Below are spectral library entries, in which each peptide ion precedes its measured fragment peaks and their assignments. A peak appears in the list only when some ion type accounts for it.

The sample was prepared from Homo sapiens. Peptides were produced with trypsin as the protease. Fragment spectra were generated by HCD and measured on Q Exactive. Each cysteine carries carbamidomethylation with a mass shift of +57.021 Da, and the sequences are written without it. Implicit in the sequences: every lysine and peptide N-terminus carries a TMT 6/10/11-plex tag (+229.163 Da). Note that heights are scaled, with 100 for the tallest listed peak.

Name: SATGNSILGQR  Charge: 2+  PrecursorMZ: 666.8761
158.0923 17 y1-NH3
175.1188 76 y1
230.1701 100 intact tag
286.1508 9 y2-NH3
289.2070 11 a1
317.2023 23 b1
343.1721 18 y3-NH3
360.1989 18 y3
388.2393 18 b2
456.2577 10 y4-NH3
473.2827 12 y4
546.3092 12 b4
586.3699 8 y5
657.8685 36 p-H2O²⁺
658.3616 10 p-NH3²⁺
660.3518 27 b5
673.3975 10 y6
719.3881 15 a6
729.3736 21 b6-H2O
747.3840 67 b6
832.4717 16 a7
842.4571 10 b7-H2O
844.4623 17 y8
860.4694 44 b7
945.5117 18 y9
973.5517 15 b8
1016.5466 31 y10
1030.5720 13 b9
Confidence: 0.99